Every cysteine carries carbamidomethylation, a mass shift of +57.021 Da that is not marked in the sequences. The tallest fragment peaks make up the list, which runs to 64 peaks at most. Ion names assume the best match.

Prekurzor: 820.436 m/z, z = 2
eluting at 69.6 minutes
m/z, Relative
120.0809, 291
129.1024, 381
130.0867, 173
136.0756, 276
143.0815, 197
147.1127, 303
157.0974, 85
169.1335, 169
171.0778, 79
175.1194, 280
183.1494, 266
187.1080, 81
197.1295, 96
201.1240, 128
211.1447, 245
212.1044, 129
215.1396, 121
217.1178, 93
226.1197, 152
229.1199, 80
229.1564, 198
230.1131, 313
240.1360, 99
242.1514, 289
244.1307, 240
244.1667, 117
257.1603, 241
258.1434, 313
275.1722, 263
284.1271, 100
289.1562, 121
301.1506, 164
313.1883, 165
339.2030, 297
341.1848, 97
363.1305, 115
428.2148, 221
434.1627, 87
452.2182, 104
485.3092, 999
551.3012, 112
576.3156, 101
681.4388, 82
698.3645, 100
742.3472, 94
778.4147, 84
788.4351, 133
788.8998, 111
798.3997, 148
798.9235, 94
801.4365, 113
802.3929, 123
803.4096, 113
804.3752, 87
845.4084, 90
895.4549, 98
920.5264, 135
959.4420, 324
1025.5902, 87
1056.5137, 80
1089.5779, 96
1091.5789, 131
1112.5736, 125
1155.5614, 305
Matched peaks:
m/z 147.1127: y1
m/z 275.1722: y2
m/z 485.3092: y4
m/z 681.4388: y6
m/z 1089.5779: y9
m/z 143.0815: b1
m/z 242.1514: b2
m/z 313.1883: b3
m/z 551.3012: b5
m/z 698.3645: b6
m/z 845.4084: b7
m/z 959.4420: b8
m/z 1056.5137: b9
m/z 1155.5614: b10
m/z 129.1024: y1-H2O
m/z 130.0867: y1-NH3
m/z 257.1603: y2-H2O
m/z 258.1434: y2-NH3
m/z 788.4351: prec-CH4SO²⁺
m/z 339.2030: int. PIQ
m/z 120.0809: imm. F
Best candidate: [+43.0058]-VVATHFM[+15.9949]NPVPIQK [0.85]; else something else [0.15]
PTMs: carbamylation on the N-terminus and oxidation on M7 | Formula: C74H118N20O20S | Calculated monoisotopic mass: 1638.8552 Da | Cleavages seen: 11 of 13 | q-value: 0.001 | Precursor neutral mass: 1638.857 Da

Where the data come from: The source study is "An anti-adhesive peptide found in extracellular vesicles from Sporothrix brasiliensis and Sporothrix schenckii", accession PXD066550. In terms of species, the sample is from Sporothrix sp. The protease here was trypsin. Spectra were recorded on Orbitrap Exploris 480 using HCD fragmentation.